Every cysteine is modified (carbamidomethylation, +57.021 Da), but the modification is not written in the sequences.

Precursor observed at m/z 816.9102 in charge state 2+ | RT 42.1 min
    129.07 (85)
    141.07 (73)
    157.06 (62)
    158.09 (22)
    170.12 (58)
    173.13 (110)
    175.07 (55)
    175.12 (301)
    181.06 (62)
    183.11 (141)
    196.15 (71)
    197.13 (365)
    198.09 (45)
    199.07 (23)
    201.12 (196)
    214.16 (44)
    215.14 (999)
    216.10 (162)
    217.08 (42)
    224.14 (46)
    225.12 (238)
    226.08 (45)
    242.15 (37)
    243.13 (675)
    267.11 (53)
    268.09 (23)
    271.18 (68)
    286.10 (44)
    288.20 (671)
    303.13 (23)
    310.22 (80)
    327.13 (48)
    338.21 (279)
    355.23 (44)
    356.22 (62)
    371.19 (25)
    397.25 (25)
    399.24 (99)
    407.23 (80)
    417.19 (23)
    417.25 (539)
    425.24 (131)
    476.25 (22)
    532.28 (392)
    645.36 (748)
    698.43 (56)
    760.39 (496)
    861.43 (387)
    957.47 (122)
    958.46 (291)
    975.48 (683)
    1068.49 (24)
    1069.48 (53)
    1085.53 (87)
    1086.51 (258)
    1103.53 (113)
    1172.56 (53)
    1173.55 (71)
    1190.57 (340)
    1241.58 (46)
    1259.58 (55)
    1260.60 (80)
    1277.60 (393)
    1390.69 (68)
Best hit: Q(deam)LLSSQNTDLDELR, 0.99
Formula: C67H113N19O28 | Matched intensity: 86% | Protein: TBC1 domain family member 22B (TBC1D22B, Q9NU19) | Residues: 191-204 | Taxon: Homo sapiens
Peak identities:
| m/z | ion |
|---|---|
| 157.06 | int. SS-H2O |
| 158.09 | y1-NH3 |
| 173.13 | int. LS-CO |
| 175.07 | int. SS |
| 175.12 | y1 |
| 183.11 | int. LS-H2O |
| 198.09 | int. SQ-H2O |
| 199.07 | int. TD-H2O |
| 201.12 | int. LS |
| 215.14 | a2 |
| 216.10 | int. SQ |
| 217.08 | int. TD |
| 225.12 | b2-H2O |
| 243.13 | b2 |
| 271.18 | y2-NH3 |
| 288.20 | y2 |
| 303.13 | int. SSQ |
| 338.21 | b3-H2O |
| 356.22 | b3 |
| 399.24 | y3-H2O |
| 417.25 | y3 |
| 425.24 | b4-H2O |
| 532.28 | y4 |
| 645.36 | y5 |
| 760.39 | y6 |
| 861.43 | y7 |
| 957.47 | y8-H2O |
| 958.46 | y8-NH3 |
| 975.48 | y8 |
| 1085.53 | y9-H2O |
| 1086.51 | y9-NH3 |
| 1103.53 | y9 |
| 1172.56 | y10-H2O |
| 1190.57 | y10 |
| 1259.58 | y11-H2O |
| 1260.60 | y11-H2O iso1 |
| 1277.60 | y11 |
| 1390.69 | y12 |

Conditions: organism=Homo sapiens. The sample was digested using trypsin. Peptides were fragmented with HCD.